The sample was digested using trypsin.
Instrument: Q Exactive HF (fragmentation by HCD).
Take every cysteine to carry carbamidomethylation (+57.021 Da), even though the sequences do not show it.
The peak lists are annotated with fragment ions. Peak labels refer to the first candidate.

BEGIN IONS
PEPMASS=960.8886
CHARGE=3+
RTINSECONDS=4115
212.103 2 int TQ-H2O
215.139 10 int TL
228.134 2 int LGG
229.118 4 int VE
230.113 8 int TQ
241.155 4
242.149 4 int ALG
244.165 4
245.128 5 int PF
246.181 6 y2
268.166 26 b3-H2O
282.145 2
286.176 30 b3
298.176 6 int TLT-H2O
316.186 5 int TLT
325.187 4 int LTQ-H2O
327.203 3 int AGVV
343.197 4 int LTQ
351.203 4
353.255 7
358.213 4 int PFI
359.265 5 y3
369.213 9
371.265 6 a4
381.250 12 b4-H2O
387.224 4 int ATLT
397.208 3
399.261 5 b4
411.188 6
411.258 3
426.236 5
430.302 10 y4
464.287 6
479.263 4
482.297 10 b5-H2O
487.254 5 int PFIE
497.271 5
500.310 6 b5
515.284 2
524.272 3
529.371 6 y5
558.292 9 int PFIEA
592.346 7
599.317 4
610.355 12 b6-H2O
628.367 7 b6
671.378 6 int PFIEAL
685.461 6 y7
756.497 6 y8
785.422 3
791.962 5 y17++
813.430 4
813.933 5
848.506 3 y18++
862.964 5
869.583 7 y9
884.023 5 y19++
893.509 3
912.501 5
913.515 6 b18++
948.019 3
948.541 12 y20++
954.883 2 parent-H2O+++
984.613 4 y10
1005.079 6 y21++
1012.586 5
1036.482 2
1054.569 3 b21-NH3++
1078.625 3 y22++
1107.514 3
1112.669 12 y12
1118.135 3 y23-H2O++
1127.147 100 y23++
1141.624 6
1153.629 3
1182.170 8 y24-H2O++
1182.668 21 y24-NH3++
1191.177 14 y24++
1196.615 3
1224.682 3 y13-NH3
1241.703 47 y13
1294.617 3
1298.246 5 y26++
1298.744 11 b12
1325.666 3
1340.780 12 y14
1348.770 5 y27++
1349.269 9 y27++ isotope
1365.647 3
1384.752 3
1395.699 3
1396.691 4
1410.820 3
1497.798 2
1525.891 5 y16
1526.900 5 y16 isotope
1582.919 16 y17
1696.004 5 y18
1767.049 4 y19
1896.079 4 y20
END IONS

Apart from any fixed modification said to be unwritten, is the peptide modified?
No modification to report.

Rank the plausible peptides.
LATLTQPFIEALGGKVEGADLAGVVALVK (99%)

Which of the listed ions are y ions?
y2, y3, y4, y5, y7, y8, y9, y10, y12, y13, y14, y16, y17, y18, y19, y20, y21, y22, y23, y24, y26 and y27.